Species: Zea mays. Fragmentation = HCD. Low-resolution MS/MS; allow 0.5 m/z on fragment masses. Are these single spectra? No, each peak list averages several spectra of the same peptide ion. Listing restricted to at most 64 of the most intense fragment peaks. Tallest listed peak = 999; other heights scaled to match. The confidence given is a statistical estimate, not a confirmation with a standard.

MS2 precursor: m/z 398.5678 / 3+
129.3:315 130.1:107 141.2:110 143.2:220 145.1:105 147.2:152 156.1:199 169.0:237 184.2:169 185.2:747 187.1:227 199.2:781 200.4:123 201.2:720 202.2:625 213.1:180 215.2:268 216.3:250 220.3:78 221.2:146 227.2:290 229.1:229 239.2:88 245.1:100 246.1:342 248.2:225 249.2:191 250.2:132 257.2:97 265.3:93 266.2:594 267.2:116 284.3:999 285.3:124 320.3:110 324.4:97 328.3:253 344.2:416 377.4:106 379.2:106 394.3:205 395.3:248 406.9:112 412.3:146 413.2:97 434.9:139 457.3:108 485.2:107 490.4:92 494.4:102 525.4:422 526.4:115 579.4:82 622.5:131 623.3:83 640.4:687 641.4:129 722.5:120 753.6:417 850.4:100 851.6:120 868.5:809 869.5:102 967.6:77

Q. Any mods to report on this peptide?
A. Negative.

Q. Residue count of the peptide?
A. It contains 10 residues.

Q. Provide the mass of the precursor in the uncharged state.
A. Neutral mass = 3 × (m/z − 1.00728) = 1192.682 Da.

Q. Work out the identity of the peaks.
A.
mz,ion
147.2,y1
284.3,y2
412.3,y3
525.4,y4
640.4,y5
753.6,y6
377.4,y6++
868.5,y7
434.9,y7++
967.6,y8
227.2,b2
266.2,y2-H2O
394.3,y3-H2O
395.3,y3-NH3
199.2,a2
526.4,y4 M+1
641.4,y5 M+1
869.5,y7 M+1

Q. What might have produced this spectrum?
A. ILVDIDLQHK
Posterior probability: 99%
Lower-ranked matches: none